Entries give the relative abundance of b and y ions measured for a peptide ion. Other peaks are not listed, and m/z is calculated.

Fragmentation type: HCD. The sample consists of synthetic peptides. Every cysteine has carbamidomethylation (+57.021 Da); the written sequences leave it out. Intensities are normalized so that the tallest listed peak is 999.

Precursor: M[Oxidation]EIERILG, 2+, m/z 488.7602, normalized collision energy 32
[189.12, 160] y2
[277.09, 250] b2
[338.16, 290] b5++
[350.72, 20] y6++
[390.17, 150] b3
[394.70, 80] b6++
[451.24, 10] b7++
[458.31, 230] y4
[519.21, 10] b4
[587.35, 939] y5
[675.31, 250] b5
[700.44, 999] y6
[788.40, 200] b6
[829.48, 330] y7

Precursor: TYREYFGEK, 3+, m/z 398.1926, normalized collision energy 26
[147.11, 220] y1
[240.63, 40] y4++
[265.12, 20] b2
[275.63, 20] b4++
[276.16, 40] y2
[333.18, 370] y3
[357.17, 10] b5++
[421.22, 80] b3
[464.73, 400] y7++
[480.25, 300] y4
[546.26, 999] y8++
[550.26, 110] b4
[643.31, 40] y5
[713.33, 140] b5
[772.35, 20] y6
[917.42, 40] b7

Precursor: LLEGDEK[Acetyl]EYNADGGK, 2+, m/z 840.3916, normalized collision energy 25
[147.11, 40] y1
[204.13, 70] y2
[227.18, 869] b2
[261.16, 370] y3
[356.22, 300] b3
[376.18, 330] y4
[413.24, 60] b4
[447.22, 290] y5
[512.24, 30] y9++
[528.27, 180] b5
[561.26, 509] y6
[576.76, 30] y10++
[634.28, 40] y11++
[657.31, 100] b6
[662.79, 80] y12++
[724.33, 659] y7
[727.31, 999] y13++
[783.85, 430] y14++
[827.41, 150] b7
[853.37, 739] y8
[956.46, 160] b8
[1023.47, 539] y9
[1119.52, 100] b9
[1152.52, 340] y10
[1233.56, 50] b10
[1267.54, 210] y11
[1304.60, 90] b11
[1324.57, 959] y12
[1419.63, 70] b12
[1453.61, 619] y13
[1533.67, 20] b14
[1566.69, 10] y14

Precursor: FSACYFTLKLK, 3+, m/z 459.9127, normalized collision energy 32
[147.11, 360] y1
[235.11, 350] b2
[251.19, 20] y4++
[260.20, 480] y2
[301.72, 40] y5++
[306.14, 30] b3
[375.25, 40] y6++
[388.29, 529] y3
[456.78, 70] y7++
[466.18, 150] b4
[501.38, 420] y4
[536.80, 589] y8++
[572.32, 220] y9++
[602.42, 949] y5
[615.83, 290] y10++
[629.24, 70] b5
[749.49, 999] y6
[912.56, 819] y7
[1072.59, 250] y8

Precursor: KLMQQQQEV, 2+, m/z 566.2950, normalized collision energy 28
[118.09, 493] y1
[242.19, 296] b2
[247.13, 247] y2
[315.18, 197] b5++
[373.23, 777] b3
[375.19, 111] y3
[379.20, 493] b6++
[443.23, 358] b7++
[501.29, 432] b4
[503.25, 62] y4
[507.76, 382] b8++
[629.34, 555] b5
[631.30, 62] y5
[757.40, 925] b6
[759.36, 49] y6
[885.46, 999] b7
[1014.50, 629] b8

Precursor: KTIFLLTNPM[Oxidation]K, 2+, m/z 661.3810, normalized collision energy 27
[147.11, 345] y1
[230.15, 436] b2
[294.15, 55] y2
[343.23, 309] b3
[391.20, 872] y3
[490.30, 236] b4
[505.24, 327] y4
[603.39, 418] b5
[606.29, 563] y5
[716.47, 327] b6
[719.38, 909] y6
[817.52, 164] b7
[832.46, 636] y7
[931.56, 472] b8
[979.53, 999] y8
[1028.61, 327] b9
[1092.61, 763] y9
[1175.65, 200] b10
[1193.66, 781] y10

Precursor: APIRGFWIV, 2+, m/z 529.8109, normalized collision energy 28
[118.09, 140] y1
[169.10, 10] b2
[231.17, 130] y2
[414.73, 240] b7++
[438.28, 30] b4
[471.27, 110] b8++
[494.29, 20] y8++
[642.37, 90] b6
[777.44, 20] y6
[828.45, 999] b7
[890.52, 30] y7
[941.54, 310] b8

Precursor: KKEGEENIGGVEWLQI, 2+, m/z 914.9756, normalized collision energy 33
[132.10, 146] y1
[257.20, 208] b2
[260.16, 999] y2
[373.24, 250] y3
[386.24, 125] b3
[443.26, 62] b4
[521.76, 104] b10++
[571.30, 333] b11++
[572.30, 291] b5
[635.82, 749] b12++
[701.35, 395] b6
[728.86, 770] b13++
[785.40, 770] b14++
[815.39, 603] b7
[849.43, 208] b15++
[901.48, 104] y8
[928.47, 833] b8
[985.49, 291] b9
[1042.52, 354] b10
[1141.58, 666] b11
[1270.63, 999] b12
[1456.71, 208] b13
[1569.79, 104] b14

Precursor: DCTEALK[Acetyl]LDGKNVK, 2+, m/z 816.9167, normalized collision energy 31
[147.11, 190] y1
[246.18, 90] y2
[276.06, 460] b2
[360.22, 250] y3
[377.11, 200] b3
[472.28, 30] y8++
[488.32, 80] y4
[506.16, 240] b4
[528.82, 100] y9++
[545.34, 579] y5
[564.34, 170] y10++
[577.19, 370] b5
[628.86, 100] y11++
[637.31, 30] b11++
[660.37, 529] y6
[679.39, 260] y12++
[690.28, 240] b6
[759.40, 130] y13++
[773.45, 849] y7
[860.38, 130] b7
[943.56, 999] y8
[1056.64, 689] y9
[1127.68, 769] y10
[1256.72, 290] y11
[1357.77, 290] y12
[1387.65, 90] b12
[1486.72, 40] b13